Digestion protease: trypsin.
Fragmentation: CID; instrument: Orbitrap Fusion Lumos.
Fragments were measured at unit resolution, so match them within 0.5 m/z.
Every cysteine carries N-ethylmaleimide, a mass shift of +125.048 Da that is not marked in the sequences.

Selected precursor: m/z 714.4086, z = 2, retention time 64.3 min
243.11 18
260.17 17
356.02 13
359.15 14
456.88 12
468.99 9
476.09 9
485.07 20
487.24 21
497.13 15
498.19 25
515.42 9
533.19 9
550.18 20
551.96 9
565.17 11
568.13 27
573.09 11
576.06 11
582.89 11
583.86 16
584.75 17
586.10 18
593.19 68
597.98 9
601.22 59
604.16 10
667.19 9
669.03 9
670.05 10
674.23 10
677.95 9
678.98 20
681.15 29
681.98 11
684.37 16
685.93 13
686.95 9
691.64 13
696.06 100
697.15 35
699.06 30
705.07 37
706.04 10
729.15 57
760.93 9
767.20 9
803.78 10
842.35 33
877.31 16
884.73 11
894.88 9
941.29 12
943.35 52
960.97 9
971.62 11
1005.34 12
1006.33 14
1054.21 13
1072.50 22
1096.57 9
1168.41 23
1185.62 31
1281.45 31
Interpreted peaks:
m/z 260.17: y2 +IK
m/z 359.15: y3 +V
m/z 487.24: y4 +Q
m/z 601.22: y5 +N
m/z 729.15: y6 +Q
m/z 842.35: y7 +I
m/z 943.35: y8 +T
m/z 1072.50: y9 +E
m/z 1185.62: y10 +I
m/z 593.19: y10^2
m/z 243.11: b2 +IE
m/z 356.02: b3 +I
m/z 485.07: b4 +E
m/z 586.10: b5 +T
m/z 699.06: b6 +I
m/z 941.29: b8 +QN
m/z 1168.41: b10 +QV
m/z 1281.45: b11 +I
m/z 568.13: b5-H2O
m/z 681.15: b6-H2O
m/z 705.07: parent-H2O^2
m/z 681.98: b6-H2O isotope
Putative IDs:
1. IEIETIQNQVIK (0.99)
Chemical formula: C63H110N16O21; Error: -0.3 ppm; Matched intensity: 51%; Bond coverage: 10 of 11; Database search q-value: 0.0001; Neutral mass: 1426.803 Da; Residues the ladder does not order: I1-E2